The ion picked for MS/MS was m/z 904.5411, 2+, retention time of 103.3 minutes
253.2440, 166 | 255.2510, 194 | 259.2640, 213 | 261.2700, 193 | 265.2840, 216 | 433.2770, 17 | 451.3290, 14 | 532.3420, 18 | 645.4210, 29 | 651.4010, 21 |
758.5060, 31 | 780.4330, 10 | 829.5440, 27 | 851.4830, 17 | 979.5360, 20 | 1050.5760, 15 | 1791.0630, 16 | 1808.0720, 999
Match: (tmtpro)-QVLLAQAEAEK(tmtpro)
Assignment confidence: fairly confident, 90%
Mods: a TMTpro tag on the N-terminus and a TMTpro tag on K11; Elemental formula: C68[13C]14H140N16[15N]4O24; Calculated mass: 1807.0700 Da; Explained intensity: 54%; Cleavages seen: 8 of 10; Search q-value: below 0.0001; Order not shown by the fragments: A9-K11
Annotation:
253.2440, 166 <?> | 255.2510, 194 <?> | 259.2640, 213 <?> | 261.2700, 193 <?> | 265.2840, 216 <?> | 433.2770, 17 <b1> | 451.3290, 14 <?> | 532.3420, 18 <b2> | 645.4210, 29 <b3> | 651.4010, 21 <y3> |
758.5060, 31 <b4> | 780.4330, 10 <y4> | 829.5440, 27 <b5> | 851.4830, 17 <y5> | 979.5360, 20 <y6> | 1050.5760, 15 <y7> | 1791.0630, 16 <?> | 1808.0720, 999 <p>

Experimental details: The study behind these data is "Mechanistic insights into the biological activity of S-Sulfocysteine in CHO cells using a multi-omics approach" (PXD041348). The analysed material came from Cricetulus griseus. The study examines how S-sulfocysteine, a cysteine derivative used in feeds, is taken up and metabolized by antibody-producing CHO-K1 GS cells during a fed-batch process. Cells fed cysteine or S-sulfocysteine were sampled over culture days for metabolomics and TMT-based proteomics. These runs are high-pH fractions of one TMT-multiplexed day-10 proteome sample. The peptides result from digestion with trypsin. Which instrument? timsTOF Pro.